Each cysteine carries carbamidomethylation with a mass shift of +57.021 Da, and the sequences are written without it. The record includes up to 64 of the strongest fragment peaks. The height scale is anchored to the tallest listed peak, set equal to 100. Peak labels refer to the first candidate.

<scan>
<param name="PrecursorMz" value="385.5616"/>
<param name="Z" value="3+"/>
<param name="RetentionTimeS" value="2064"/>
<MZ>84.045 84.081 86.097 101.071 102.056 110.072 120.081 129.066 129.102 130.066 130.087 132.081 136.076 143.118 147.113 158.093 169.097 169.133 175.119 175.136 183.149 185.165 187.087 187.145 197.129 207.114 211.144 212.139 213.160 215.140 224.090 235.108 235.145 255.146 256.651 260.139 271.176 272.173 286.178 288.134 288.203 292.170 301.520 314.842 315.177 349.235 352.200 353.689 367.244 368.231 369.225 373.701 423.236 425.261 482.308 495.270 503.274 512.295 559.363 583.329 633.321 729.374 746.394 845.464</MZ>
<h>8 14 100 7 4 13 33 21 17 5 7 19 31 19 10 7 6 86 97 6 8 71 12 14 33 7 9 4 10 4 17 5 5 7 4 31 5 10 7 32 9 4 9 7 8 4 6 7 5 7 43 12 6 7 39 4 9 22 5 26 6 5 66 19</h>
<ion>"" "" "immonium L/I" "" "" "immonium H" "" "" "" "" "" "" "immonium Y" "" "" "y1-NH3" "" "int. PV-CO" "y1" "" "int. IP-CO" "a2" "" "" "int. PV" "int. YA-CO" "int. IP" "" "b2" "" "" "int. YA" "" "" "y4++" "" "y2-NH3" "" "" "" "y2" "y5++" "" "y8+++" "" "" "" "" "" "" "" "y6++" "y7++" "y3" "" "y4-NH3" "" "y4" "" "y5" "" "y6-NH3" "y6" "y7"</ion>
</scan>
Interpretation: VIPVYASHLR
ID confidence: very strong, 99%
Monoisotopic mass: 1153.6608 Da
Error: +1.9 ppm
Matched intensity: 59%
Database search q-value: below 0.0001
Order taken from the database: V1-I2

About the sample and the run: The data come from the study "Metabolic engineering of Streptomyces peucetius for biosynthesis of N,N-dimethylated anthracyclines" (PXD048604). Sampled organism(s): Streptomyces peucetius subsp. caesius. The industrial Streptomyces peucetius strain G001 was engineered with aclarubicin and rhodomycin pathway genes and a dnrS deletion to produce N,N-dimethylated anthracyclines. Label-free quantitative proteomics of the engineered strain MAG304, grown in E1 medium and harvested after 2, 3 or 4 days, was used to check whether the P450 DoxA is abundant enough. The peptides result from digestion with trypsin. The mass spectrometer used was Q Exactive HF, with HCD as the fragmentation method.